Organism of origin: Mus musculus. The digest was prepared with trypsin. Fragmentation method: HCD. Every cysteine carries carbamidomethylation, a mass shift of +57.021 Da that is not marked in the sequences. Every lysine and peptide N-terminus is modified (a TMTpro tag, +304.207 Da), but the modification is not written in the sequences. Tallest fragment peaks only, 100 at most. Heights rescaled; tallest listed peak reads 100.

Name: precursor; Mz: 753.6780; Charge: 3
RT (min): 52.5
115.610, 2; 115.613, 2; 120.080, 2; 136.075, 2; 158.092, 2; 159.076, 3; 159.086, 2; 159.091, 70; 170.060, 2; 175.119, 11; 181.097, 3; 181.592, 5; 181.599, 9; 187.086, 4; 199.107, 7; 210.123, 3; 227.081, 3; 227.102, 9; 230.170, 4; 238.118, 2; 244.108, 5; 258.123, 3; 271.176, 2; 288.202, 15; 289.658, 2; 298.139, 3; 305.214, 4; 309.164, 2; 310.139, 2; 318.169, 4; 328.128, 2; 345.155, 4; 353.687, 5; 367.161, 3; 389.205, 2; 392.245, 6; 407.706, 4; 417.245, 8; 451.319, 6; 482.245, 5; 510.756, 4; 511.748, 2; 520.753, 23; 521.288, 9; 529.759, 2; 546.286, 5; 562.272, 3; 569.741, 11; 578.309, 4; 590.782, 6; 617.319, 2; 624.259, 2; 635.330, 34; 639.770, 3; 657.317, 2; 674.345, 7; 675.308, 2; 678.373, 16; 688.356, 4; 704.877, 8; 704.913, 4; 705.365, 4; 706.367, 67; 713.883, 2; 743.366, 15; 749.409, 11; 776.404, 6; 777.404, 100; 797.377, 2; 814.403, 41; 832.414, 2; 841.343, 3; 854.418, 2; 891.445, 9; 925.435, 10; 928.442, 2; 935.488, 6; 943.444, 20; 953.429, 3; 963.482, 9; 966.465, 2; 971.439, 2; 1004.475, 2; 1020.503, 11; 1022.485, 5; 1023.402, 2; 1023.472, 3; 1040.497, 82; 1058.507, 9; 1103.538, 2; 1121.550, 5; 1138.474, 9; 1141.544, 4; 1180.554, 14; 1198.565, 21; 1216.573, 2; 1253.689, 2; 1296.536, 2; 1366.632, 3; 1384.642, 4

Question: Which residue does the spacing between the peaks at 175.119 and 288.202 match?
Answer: For a gap of 113.083, the match is leucine or isoleucine (L/I), with residue mass 113.084.

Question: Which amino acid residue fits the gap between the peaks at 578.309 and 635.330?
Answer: Difference 57.021, in line with glycine (G) (residue mass 57.021).

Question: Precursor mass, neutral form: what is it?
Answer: First m/z − 1.00728, then × 3: 2258.012 Da.

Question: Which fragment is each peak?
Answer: 175.119 -> y1 | 288.202 -> y2 | 417.245 -> y3 | 546.286 -> y4 | 674.345 -> y5 | 841.343 -> y6 | 1138.474 -> y9 | 569.741 -> y9++ | 1296.536 -> y11 | 392.245 -> b1 | 521.288 -> b2 | 578.309 -> b3 | 635.330 -> b4 | 706.367 -> b5 | 777.404 -> b6 | 963.482 -> b7 | 1020.503 -> b8 | 1121.550 -> b9 | 158.092 -> y1-NH3 | 271.176 -> y2-NH3 | 657.317 -> y5-NH3 | 743.366 -> y6-H3PO4 | 814.403 -> y7-H3PO4 | 407.706 -> y7-H3PO4++ | 943.444 -> y8-H3PO4 | 1040.497 -> y9-H3PO4 | 520.753 -> y9-H3PO4++ | 1141.544 -> y10-H3PO4 | 1198.565 -> y11-H3PO4 | 639.770 -> y11-H2O++ | 1384.642 -> y12-H3PO4 | 617.319 -> b4-H2O | 688.356 -> b5-H2O | 1103.538 -> b9-H2O | 678.373 -> a5 | 749.409 -> a6 | 935.488 -> a7 | 159.076 -> int. GT | 181.097 -> int. TP-H2O | 199.107 -> int. TP | 227.102 -> int. PE | 244.108 -> int. WG | 258.123 -> int. AW | 298.139 -> int. PEA | 345.155 -> int. WGT | 159.091 -> immonium W | 305.214 -> whole tag

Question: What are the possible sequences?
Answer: SEGGAAWGTPEAS[Phospho]QEELR, probability 0.99

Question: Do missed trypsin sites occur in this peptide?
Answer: No, none.